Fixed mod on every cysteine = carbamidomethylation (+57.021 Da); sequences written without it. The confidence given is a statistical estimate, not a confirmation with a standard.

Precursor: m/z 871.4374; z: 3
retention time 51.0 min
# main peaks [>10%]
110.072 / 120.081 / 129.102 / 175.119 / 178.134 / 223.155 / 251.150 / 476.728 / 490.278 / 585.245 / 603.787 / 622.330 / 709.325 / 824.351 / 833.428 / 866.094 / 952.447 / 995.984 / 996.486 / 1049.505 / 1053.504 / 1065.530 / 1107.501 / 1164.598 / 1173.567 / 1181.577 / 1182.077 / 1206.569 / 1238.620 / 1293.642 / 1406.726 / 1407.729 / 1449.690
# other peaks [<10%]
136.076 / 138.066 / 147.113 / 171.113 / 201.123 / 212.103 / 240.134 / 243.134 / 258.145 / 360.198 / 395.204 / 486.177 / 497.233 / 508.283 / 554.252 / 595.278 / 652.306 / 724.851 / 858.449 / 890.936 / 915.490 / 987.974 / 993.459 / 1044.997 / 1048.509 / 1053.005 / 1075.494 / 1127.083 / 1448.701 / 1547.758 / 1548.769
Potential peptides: {"HIGSINPNCNVLEVIKDGYENAR": "99%"}
PTMs: only the fixed ones | Elemental formula: C111H178N34O37S | Calculated mass: 2611.2813 Da | Explained intensity: 74% | Precursor neutral mass: 2611.290 Da
Annotated peaks:
110.07: immonium H
136.08: immonium Y
171.11: internal IG
175.12: y1+
201.12: internal SI
212.10: internal NP
223.16: a2+
240.13: internal IGS-H2O
243.13: internal LE
251.15: b2+
258.15: internal IGS
360.20: y3+
395.20: b4+
476.73: y8++
486.18: internal NPNC
490.28: b5-H2O+
497.23: b9++
508.28: b5+
554.25: b10++
585.25: internal PNCNV
595.28: b11-NH3++
603.79: b11++
622.33: b6+
652.31: y5+
709.33: y6+
724.85: b13++
824.35: y7+
833.43: b8+
952.45: y8+
993.46: b9+
995.98: y17++
1048.51: y9-NH3+
1053.01: y18++
1065.53: y9+
1107.50: b10+
1164.60: y10+
1181.58: y21++
1206.57: b11+
1293.64: y11+
1406.73: y12+
1407.73: y12+ isotope
1448.70: b13+
1547.76: b14+
1548.77: b14+ isotope

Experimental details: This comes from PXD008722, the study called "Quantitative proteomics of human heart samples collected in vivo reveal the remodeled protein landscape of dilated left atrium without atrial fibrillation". Organism(s): Homo sapiens. Recorded for this sample: material: right atrium biopsy; clinical group: mitral valve regurgitation; fraction: 5. The digestion used trypsin. MS/MS on Q Exactive, fragmentation by HCD.